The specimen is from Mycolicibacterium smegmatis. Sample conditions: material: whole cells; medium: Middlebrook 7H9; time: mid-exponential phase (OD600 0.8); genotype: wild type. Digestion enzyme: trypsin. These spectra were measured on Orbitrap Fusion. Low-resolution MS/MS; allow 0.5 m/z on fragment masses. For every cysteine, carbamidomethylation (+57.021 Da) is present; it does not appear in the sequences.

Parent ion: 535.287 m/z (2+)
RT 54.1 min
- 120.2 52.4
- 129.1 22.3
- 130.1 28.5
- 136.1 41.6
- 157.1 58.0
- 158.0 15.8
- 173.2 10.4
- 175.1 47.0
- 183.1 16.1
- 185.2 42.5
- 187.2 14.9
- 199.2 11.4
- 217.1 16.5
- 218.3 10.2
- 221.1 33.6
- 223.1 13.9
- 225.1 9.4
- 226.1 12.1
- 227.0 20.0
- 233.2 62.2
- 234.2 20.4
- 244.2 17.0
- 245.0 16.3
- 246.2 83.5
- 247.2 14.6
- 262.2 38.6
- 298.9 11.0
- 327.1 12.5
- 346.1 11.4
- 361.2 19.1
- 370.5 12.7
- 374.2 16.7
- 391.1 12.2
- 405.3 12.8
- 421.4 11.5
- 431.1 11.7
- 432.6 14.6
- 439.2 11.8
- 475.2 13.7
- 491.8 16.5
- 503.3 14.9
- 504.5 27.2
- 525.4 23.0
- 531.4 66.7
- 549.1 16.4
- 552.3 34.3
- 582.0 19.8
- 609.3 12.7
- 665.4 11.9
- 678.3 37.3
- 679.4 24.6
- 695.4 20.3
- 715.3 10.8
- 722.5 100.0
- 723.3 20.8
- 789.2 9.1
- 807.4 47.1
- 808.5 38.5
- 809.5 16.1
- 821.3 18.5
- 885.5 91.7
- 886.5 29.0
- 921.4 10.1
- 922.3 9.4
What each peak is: y1 (175.1), y3 (439.2), y4 (552.3), y5 (665.4), y6 (722.5), y7 (885.5), y8^2+ (491.8), b2 (185.2), b4 (405.3), a2 (157.1), imm. Y (136.1), y6 isotope (723.3), y7 isotope (886.5)
Putative IDs:
#1 SPYGLLYTR: confident
Elemental formula: C50H76N12O14 | Calculated mass: 1068.5604 Da | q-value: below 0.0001 | Precursor neutral mass: 1068.559 Da